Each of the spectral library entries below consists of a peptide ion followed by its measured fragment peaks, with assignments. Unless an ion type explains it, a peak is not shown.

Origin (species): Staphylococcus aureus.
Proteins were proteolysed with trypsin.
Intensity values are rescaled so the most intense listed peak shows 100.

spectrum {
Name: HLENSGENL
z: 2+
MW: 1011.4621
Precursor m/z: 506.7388
mass	rel_int (%)	Annotation
84.045	13	E-H2O immonium
86.097	100	L/I immonium
87.056	27	N immonium
102.055	33	E immonium
110.072	20	H immonium
132.102	30	y1
145.061	3	internal SG
159.078	2	internal GE-CO
187.071	12	internal GE
216.100	3	internal EN-CO
223.155	13	a2
226.082	8	internal EN-H2O
228.135	5	y2-H2O
229.119	16	y2-NH3
244.093	3	internal EN
246.145	21	y2
251.150	42	b2
274.105	4	internal SGE
282.133	21	b5-H2O^2+
291.138	3	b5^2+
310.643	6	b6-H2O^2+
358.160	2	y3-NH3
362.184	10	b3-H2O
375.166	3	b7-H2O^2+
375.656	5	b7-NH3^2+
380.195	10	b3
494.236	14	b4
497.735	4	precursor-H2O^2+
563.259	9	b5-H2O
581.269	12	b5
620.275	11	b6-H2O
638.290	25	b6
739.335	4	a7
750.304	3	b7-NH3
767.332	24	b7
864.350	5	b8-NH3
881.375	12	b8
}
How sure: very high

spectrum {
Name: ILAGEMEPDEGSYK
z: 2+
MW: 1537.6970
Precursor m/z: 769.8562
mass	rel_int (%)	Annotation
129.066	5	internal AG
129.103	4	y1-H2O
130.087	1	y1-NH3
136.076	2	Y immonium
147.113	4	y1
157.134	4	internal LA-CO
185.129	5	internal LA
187.071	5	internal GE
199.181	91	a2
213.087	2	internal PD
227.175	66	b2
233.095	2	internal EM-CO
242.150	5	internal LAG
258.109	18	internal AGE
261.090	9	internal EM
298.212	9	b3
310.176	4	y2
318.111	5	internal GEM
342.130	4	internal EPD
371.194	11	internal LAGE
389.150	6	internal AGEM
397.207	4	y3
398.180	3	y7^2+
399.150	2	internal PDEG
447.157	3	internal GEME
454.230	16	y4
456.281	4	a5
466.263	2	b5-H2O
484.277	4	b5
486.184	3	internal PDEGS
565.261	3	y5-H2O
583.272	22	y5
621.249	2	y11^2+
649.246	3	internal PDEGSY
698.299	4	y6
744.361	2	b7
777.342	6	y7-H2O
795.352	100	y7
906.382	13	y8-H2O
924.395	26	y8
1037.434	2	y9-H2O
1055.435	38	y9
1184.487	9	y10
1223.486	4	y11-H2O
1241.499	41	y11
1294.521	4	y12-H2O
1312.536	66	y12
1425.626	5	y13
}
How sure: very high

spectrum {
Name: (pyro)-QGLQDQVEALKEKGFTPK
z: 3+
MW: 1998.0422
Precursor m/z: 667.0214
mass	rel_int (%)	Annotation
143.118	13	internal GL-CO
147.112	10	y1
171.113	7	internal GL
201.123	6	internal VE-CO
226.156	15	y2-H2O
229.119	7	internal VE
242.149	17	internal LQ
244.093	29	internal QD
244.166	64	y2
254.150	41	a3
282.145	39	b3
299.172	42	internal GLQ
345.214	11	y3
357.178	9	internal LQD
410.204	27	b4
467.773	6	y8^2+
508.208	10	b5-NH3
524.309	7	y9^2+
525.227	21	b5
549.303	18	y5
559.833	27	y10^2+
573.305	6	y15^3+
615.349	18	y11-H2O^2+
624.355	29	y11^2+
653.293	7	b6
661.350	11	precursor-NH3^3+
673.887	47	y12^2+
677.402	11	y6
728.908	10	y13-H2O^2+
729.407	37	y13-NH3^2+
737.919	28	y13^2+
752.369	30	b7
786.427	13	y14-H2O^2+
786.923	18	y14-NH3^2+
795.432	100	y14^2+
806.443	21	y7
819.407	13	b15-NH3^2+
850.448	7	y15-H2O^2+
850.948	60	y15-NH3^2+
859.461	17	y15^2+
934.533	18	y8
1118.662	9	y10
1247.694	9	y11
}
How sure: very high

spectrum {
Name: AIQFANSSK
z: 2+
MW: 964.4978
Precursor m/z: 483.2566
mass	rel_int (%)	Annotation
84.045	12	Q-NH3 immonium
84.081	11	K-NH3 immonium
86.097	65	L/I immonium
87.056	4	N immonium
101.071	29	Q immonium
101.108	1	K immonium
120.081	81	F immonium
129.102	20	y1-H2O
130.087	6	y1-NH3
147.113	13	y1
157.134	100	a2
185.129	25	b2
186.088	2	internal AN
202.083	3	internal NS
216.135	3	y2-H2O
234.145	11	y2
242.151	3	internal IQ
248.139	2	internal QF-CO
276.133	2	internal QF
313.187	6	b3
321.178	8	y3
347.171	2	internal QFA
382.191	27	y7-H2O^2+
418.195	4	y4-NH3
435.221	9	y4
489.230	3	y5-NH3
506.258	15	y5
653.327	21	y6
763.371	3	y7-H2O
764.358	14	y7-NH3
781.385	13	y7
}
How sure: very high

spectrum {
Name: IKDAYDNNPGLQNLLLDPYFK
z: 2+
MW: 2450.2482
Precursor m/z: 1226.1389
mass	rel_int (%)	Annotation
233.129	6	internal PY-CO
242.187	4	b2
261.124	9	internal PY
294.183	15	y2
408.194	7	internal PYF
457.248	5	y3
554.299	100	y4
591.322	6	b5
623.353	6	internal PGLQNL
669.329	17	y5
706.345	12	b6
782.410	14	y6
820.382	7	b7
895.500	7	y7
934.428	25	b8
1008.593	6	y8
1122.639	7	y9
1201.596	9	b11
1217.630	11	precursor-NH3^2+
1233.646	7	y10-NH3
1250.688	7	y10
1363.748	6	y11
1517.846	52	y13
1556.787	6	b14
1631.877	11	y14
1745.926	8	y15
1860.932	8	y16
1880.932	8	b17-NH3
1897.974	23	b17
}
How sure: high

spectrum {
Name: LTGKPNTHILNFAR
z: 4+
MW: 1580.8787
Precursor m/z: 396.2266
mass	rel_int (%)	Annotation
110.071	44	H immonium
120.081	77	F immonium
175.119	45	y1
187.144	31	a2
215.140	12	b2
246.157	13	y2
393.223	16	y3
490.275	16	y13^3+
507.269	87	y4
591.825	100	y10^2+
620.354	88	y5
733.436	48	y6
}
How sure: very high